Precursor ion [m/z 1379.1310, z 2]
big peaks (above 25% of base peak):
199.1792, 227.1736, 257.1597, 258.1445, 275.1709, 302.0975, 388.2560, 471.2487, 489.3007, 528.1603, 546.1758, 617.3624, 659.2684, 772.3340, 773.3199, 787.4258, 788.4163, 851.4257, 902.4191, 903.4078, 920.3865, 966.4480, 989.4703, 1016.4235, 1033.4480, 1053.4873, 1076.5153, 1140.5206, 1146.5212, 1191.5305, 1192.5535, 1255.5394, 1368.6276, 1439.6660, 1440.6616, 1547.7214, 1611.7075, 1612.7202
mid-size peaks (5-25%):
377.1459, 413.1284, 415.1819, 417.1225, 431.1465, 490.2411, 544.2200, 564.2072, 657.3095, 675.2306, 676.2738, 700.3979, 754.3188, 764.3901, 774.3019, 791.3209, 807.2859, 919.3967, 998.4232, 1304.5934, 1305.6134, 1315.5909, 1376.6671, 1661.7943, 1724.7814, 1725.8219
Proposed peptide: LLEDGEDFNLGDALDSSN(+0.98)SM(+15.99)QTIQK
Estimated confidence: 98%
Modified residues: deamidation on N18 and oxidation on M20
Chemical formula: C114H181N29O48S
Mass error: +5.1 ppm
Precursor neutral mass: 2756.247 Da
Peak assignments: 199.1792 is a2, 227.1736 is b2, 257.1597 is y2-H2O, 258.1445 is y2-NH3, 275.1709 is y2, 302.0975 is internal EDG, 377.1459 is internal DFN, 388.2560 is y3, 415.1819 is internal LEDG, 417.1225 is internal DGED, 471.2487 is b4, 489.3007 is y4, 617.3624 is y5, 657.3095 is b6, 700.3979 is y6-CH4SO, 754.3188 is b7-H2O, 764.3901 is y6, 772.3340 is b7, 787.4258 is y7-CH4SO, 851.4257 is y7, 919.3967 is b8, 966.4480 is y8, 1016.4235 is b9-NH3, 1033.4480 is b9, 1053.4873 is y9, 1076.5153 is y10-CH4SO, 1140.5206 is y10, 1146.5212 is b10, 1255.5394 is y11, 1368.6276 is y12, 1439.6660 is y13, 1440.6616 is y13+i, 1547.7214 is y15-CH4SO, 1611.7075 is y15, 1612.7202 is y15+i, 1724.7814 is y16

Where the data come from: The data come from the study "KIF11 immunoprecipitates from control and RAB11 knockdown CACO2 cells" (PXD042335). Taxon: Homo sapiens. The sample: strain: Caco2; material: cell lysate immunoprecipitate. enzyme=trypsin. The instrument in this experiment was Q Exactive HF; ions were fragmented by HCD.